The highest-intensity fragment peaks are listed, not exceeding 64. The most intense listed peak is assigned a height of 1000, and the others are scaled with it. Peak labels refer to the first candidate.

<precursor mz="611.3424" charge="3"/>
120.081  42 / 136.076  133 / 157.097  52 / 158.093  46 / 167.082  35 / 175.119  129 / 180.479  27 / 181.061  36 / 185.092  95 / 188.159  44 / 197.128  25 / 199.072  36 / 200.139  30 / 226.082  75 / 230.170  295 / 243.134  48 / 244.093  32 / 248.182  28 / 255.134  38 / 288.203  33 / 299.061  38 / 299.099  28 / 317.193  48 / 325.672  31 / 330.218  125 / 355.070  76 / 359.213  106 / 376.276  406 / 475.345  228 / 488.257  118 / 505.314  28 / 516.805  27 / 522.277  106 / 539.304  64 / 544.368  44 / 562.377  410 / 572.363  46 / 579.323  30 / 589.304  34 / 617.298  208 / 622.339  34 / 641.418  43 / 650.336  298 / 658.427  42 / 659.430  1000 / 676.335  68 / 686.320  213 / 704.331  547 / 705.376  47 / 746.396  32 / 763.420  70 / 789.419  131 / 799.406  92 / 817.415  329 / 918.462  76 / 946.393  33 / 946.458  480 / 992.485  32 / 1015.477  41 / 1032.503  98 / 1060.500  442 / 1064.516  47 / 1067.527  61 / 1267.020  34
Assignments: 376.276 [y1], 475.345 [y2], 562.377 [y3], 659.430 [y4], 330.218 [y4++], 359.213 [b1], 488.257 [b2], 617.298 [b3], 704.331 [b4], 817.415 [b5], 946.458 [b6], 1060.500 [b7], 544.368 [y3-H2O], 641.418 [y4-H2O], 686.320 [b4-H2O], 799.406 [b5-H2O], 589.304 [a3], 676.335 [a4], 789.419 [a5], 918.462 [a6], 1032.503 [a7], 157.097 [int. PS-CO], 167.082 [int. PS-H2O], 185.092 [int. PS], 226.082 [int. EN-H2O], 243.134 [int. LE], 244.093 [int. EN], 230.170 [tag ion]
Rank 1: [TMT6plex]-EEESLENIPSVK[TMT6plex]
Reliability: 99%
Lower-ranked matches: none close
Theoretical neutral mass: 1830.9981 Da
Precursor mass error: +4.0 ppm
Intensity explained: 75%
Cleavages seen: 11 of 11
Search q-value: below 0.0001
Protein: Rab3 GTPase-activating protein catalytic subunit (Rab3gap1, Q80UJ7)
Protein positions: 794-805

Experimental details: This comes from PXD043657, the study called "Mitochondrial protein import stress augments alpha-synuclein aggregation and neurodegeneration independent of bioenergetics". Species of origin: Mus musculus. Mouse model of Parkinson disease expressing A53T alpha-synuclein was compared with the same model carrying a mild mitochondrial protein import clogger (Ant1 mutant). Detergent-insoluble fractions of spinal cord were analysed by TMT proteomics to find co-aggregating mitochondrial proteins. Conditions of this sample: material: spinal cord, Triton X-100 insoluble fraction; extract: 0.5% Triton X-100 insoluble fraction. Protein cleavage by trypsin. The data come from Orbitrap Fusion Lumos.